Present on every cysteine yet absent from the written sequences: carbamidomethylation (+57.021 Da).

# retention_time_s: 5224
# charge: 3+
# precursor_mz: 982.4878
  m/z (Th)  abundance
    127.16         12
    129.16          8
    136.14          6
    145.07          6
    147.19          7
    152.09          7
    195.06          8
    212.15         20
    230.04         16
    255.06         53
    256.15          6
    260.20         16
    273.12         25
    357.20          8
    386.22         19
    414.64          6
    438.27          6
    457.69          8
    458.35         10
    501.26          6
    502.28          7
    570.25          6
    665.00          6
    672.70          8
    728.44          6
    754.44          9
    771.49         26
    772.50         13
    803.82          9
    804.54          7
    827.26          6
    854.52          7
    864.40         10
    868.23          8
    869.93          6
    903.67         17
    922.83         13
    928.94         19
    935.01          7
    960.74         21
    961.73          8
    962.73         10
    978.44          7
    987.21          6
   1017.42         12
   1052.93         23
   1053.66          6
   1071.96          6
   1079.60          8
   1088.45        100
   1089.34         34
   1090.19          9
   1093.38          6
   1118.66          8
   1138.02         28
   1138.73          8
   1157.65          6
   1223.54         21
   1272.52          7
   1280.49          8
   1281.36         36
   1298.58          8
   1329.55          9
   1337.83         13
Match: [+43.0058]-TQLDGNVAALNAETGETVWKVENSDIK
Assignment confidence: 0.85
Not ruled out: other (prob. 0.15)
Modified residues: carbamylation on the N-terminus | Calculated mass: 2944.4414 Da | Mass error: +0.1 ppm | Share of listed intensity explained: 54% | Cleavages seen: 16 of 26 | Stretches of unproven order: G5-N6, T14-V18, W19-K20, V21-D25
Identified fragments: 147.19: y1+, 260.20: y2+, 804.54: y7+, 1118.66: y9+, 803.82: y14++, 868.23: y15++, 903.67: y16++, 960.74: y17++, 1017.42: y18++, 1052.93: y19++, 1088.45: y20++, 1138.02: y21++, 1223.54: y23++, 1280.49: y24++, 145.07: b1+, 273.12: b2+, 386.22: b3+, 501.26: b4+, 771.49: b7+, 129.16: y1-H2O+, 357.20: y3-H2O+, 255.06: b2-H2O+, 754.44: b7-NH3+, 772.50: b7+ isotope

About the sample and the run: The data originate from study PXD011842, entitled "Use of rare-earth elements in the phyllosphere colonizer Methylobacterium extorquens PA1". Biological source: Methylorubrum extorquens PA1. Experimental condition: strain: PA1; material: bacterial cells. The proteins were cleaved with trypsin. Spectra were recorded on Orbitrap Fusion using HCD fragmentation. Fragment tolerance: 0.5 m/z.